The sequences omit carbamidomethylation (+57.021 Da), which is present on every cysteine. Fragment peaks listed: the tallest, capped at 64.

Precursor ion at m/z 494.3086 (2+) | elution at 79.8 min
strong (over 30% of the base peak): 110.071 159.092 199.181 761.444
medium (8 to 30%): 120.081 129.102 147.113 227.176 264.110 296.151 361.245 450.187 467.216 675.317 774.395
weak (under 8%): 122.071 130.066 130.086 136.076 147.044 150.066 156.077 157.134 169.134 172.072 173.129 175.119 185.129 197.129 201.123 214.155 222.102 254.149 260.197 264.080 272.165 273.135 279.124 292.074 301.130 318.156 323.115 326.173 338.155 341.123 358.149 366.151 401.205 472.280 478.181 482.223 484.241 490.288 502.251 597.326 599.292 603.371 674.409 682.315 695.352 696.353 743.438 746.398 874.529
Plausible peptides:
1. LLSAIETLK (99%)
Mods: none
Theoretical neutral mass: 986.6012 Da
Precursor mass error: +1.5 ppm
Explained intensity: 30%
Organism: Bombyx mori
Stretches of unproven order: none
Marked peaks:
129.102,y1-H2O
130.086,y1-NH3
147.113,y1
199.181,a2
227.176,b2
260.197,y2
361.245,y3
401.205,internal SAIE
472.280,y4-H2O
490.288,y4
603.371,y5
674.409,y6
743.438,y7-H2O
761.444,y7
874.529,y8

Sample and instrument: The sample analysed here came from Bombyx mori. Recorded for this sample: material: whole animal; time: egg, freshly laid (white); stage: egg. Proteolytic enzyme: trypsin. The mass spectrometer used was Orbitrap Exploris 480, with HCD as the fragmentation method.